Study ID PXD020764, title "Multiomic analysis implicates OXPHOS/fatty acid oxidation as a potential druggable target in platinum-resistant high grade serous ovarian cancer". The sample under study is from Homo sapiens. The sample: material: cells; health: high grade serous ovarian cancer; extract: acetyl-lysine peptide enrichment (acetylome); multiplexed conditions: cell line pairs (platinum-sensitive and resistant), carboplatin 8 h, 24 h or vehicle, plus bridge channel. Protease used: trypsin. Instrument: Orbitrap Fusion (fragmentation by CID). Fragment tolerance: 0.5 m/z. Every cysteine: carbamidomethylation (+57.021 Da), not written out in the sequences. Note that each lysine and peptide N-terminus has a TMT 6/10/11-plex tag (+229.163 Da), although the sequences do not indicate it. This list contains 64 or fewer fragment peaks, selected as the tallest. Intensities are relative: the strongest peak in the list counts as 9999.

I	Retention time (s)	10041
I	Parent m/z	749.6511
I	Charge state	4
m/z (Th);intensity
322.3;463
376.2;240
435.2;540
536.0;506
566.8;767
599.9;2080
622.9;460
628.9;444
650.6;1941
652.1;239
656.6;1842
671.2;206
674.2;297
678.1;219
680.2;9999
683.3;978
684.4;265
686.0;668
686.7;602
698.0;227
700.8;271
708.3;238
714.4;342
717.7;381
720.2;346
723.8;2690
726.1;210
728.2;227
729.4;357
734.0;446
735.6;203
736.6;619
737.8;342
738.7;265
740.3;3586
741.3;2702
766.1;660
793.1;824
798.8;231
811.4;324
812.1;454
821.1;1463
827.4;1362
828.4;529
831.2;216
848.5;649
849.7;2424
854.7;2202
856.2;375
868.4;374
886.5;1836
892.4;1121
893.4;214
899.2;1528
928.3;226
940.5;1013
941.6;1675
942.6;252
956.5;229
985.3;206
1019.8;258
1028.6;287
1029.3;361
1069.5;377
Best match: ELHWHPQCPGLLVSTALSGFTIFR
Match confidence: 0.99
Lower-ranked matches: none found
Modified residues: only the fixed ones
Error: +0.4 ppm
Matched intensity: 57%
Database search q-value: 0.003
Source protein: Glutamate-rich WD repeat-containing protein 1 (GRWD1, Q9BQ67)
What each peak is: 435.2 y3, 599.9 b13^3, 680.2 b16-H2O^3, 683.3 y5, 684.4 y5 13C, 723.8 b17^3, 740.3 y6, 793.1 b11^2, 821.1 b20^3, 827.4 y7, 828.4 y7 13C, 849.7 b12^2, 854.7 b21^3, 892.4 b22^3, 899.2 b13^2, 940.5 y8, 1028.6 b16^2